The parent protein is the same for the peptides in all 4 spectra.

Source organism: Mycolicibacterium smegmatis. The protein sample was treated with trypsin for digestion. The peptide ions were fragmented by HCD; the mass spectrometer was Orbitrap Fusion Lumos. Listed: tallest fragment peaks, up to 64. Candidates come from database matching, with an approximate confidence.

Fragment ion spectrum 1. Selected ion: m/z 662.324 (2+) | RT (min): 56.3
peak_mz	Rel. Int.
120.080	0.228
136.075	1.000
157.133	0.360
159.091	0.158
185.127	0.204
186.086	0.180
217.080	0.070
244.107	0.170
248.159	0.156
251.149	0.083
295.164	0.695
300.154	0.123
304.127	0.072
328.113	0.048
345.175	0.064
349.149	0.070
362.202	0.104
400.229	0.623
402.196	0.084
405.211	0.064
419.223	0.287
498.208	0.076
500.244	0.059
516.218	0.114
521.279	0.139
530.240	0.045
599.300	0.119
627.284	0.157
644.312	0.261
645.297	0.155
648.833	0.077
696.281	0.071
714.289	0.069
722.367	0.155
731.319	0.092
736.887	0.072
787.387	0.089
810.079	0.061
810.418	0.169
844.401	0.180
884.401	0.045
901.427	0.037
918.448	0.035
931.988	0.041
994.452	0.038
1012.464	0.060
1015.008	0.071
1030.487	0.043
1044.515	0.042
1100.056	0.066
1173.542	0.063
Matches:
1. AIDTESNLGQYL [99%]
Fragment ions:
  136.08 immonium Y
  157.13 a2
  185.13 b2
  295.16 y2
  300.15 b3
  349.15 GQY internal
  405.21 y3-18
  530.24 b5
  714.29 b7-17
  731.32 b7
  844.40 b8
  884.40 b9-17
  901.43 b9

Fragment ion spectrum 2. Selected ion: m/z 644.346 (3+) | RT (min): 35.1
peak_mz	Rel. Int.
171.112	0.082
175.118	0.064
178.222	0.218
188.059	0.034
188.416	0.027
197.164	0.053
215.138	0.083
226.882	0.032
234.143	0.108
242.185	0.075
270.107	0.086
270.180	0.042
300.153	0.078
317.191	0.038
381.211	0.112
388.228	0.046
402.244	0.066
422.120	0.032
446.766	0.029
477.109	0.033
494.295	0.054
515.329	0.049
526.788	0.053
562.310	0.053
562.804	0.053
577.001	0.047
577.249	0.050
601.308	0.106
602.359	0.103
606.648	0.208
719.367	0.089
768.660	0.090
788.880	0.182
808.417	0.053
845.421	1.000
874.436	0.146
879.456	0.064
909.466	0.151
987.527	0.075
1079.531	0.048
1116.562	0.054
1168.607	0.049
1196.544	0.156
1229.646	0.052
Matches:
1. IKIERPDAEAAQDIFSK [99%]
Fragment ions:
  234.14 y2
  242.19 b2
  381.21 y3
  494.30 y4
  526.79 b9^2
  562.31 b10^2
  606.65 y16^3
  719.37 b13^2
  788.88 y14^2
  808.42 y7
  845.42 y15^2
  879.46 y8
  909.47 y16^2
  1079.53 y10

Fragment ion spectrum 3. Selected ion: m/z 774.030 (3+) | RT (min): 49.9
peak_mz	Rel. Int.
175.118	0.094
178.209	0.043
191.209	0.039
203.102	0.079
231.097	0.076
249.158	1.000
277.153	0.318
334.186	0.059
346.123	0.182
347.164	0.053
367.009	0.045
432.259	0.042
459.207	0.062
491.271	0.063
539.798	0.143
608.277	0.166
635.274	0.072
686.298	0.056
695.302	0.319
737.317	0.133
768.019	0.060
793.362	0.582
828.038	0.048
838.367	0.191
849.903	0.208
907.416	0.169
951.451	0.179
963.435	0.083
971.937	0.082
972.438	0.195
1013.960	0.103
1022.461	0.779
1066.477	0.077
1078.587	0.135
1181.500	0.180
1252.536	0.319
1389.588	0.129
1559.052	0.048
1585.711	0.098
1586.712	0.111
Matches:
1. YLTEDLPVHADDLTEFNGDR [99%]
Fragment ions:
  175.12 y1
  203.10 TE-28 internal
  231.10 TE internal
  249.16 a2
  277.15 b2
  334.19 PVH internal
  346.12 TED internal
  347.16 y3
  459.21 LTED internal
  608.28 y5
  635.27 PVHADD internal
  686.30 y12-18^2
  695.30 y12^2
  737.32 y6
  768.02 precursor-18^3
  793.36 y14^2
  838.37 y7
  849.90 y15^2
  907.42 y16^2
  951.45 y8
  971.94 y17^2
  1022.46 y18^2
  1066.48 y9
  1181.50 y10
  1252.54 y11
  1389.59 y12
  1585.71 y14
  1586.71 y14 13C

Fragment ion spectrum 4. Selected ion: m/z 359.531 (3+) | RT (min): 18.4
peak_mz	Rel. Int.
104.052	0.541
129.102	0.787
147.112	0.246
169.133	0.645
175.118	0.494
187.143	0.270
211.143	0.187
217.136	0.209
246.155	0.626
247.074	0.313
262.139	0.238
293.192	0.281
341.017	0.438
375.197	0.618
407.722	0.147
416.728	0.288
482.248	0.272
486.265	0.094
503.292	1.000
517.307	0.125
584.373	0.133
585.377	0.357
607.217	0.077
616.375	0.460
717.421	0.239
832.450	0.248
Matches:
1. LMDTLKEAR [99%]
Fragment ions:
  104.05 immonium M
  175.12 y1
  217.14 a2
  246.16 y2
  247.07 MD internal
  375.20 y3
  407.72 y7-18^2
  416.73 y7^2
  482.25 y8^2
  486.27 y4-17
  503.29 y4
  616.38 y5
  717.42 y6
  832.45 y7

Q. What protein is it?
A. Proteasome-associated ATPase (mpa, A0QZ54).

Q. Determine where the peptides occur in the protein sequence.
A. LMDTLKEAR (77-85), IKIERPDAEAAQDIFSK (439-455), YLTEDLPVHADDLTEFNGDR (456-475), AIDTESNLGQYL (602-613).

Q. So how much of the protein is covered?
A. 58 of 613 residues (9%).